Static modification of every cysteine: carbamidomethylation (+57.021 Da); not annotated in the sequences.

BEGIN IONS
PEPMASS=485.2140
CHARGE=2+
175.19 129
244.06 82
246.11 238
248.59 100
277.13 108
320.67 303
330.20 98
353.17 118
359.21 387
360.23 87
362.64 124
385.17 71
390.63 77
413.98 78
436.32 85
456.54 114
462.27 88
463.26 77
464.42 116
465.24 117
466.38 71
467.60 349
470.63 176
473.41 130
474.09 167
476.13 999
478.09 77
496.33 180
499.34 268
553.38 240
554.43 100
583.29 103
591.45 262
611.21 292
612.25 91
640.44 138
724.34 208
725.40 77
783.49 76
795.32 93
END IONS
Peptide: [Ammonia-loss]-CGESGHLAR (prob. 0.99)
Modified residues: ammonia loss on the N-terminus | Formula: C38H60N14O14S | Monoisotopic mass: 968.4134 Da | Error: +0.0 ppm | Intensity explained: 62% | Species: Mus musculus | Observed mass: 968.413 Da
Assignments: {"175.19": "y1+", "246.11": "y2+", "359.21": "y3+", "496.33": "y4+", "248.59": "y4++", "553.38": "y5+", "277.13": "y5++", "640.44": "y6+", "320.67": "y6++", "385.17": "y7++", "413.98": "y8++", "330.20": "b3+", "474.09": "b5+", "611.21": "b6+", "724.34": "b7+", "795.32": "b8+", "476.13": "precursor-H2O++", "360.23": "y3+ M+1", "554.43": "y5+ M+1", "612.25": "b6+ M+1", "725.40": "b7+ M+1"}

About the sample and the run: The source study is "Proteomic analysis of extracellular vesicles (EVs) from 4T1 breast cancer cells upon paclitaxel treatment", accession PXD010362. Taxon: Mus musculus. Sample details: strain: 4T1; material: extracellular vesicles; treatment: vehicle (cremophor); time: 72 h; medium: EV-depleted medium with 5% FBS. Instrument = LTQ Orbitrap Elite. Expect fragment mass errors of up to 0.5 m/z.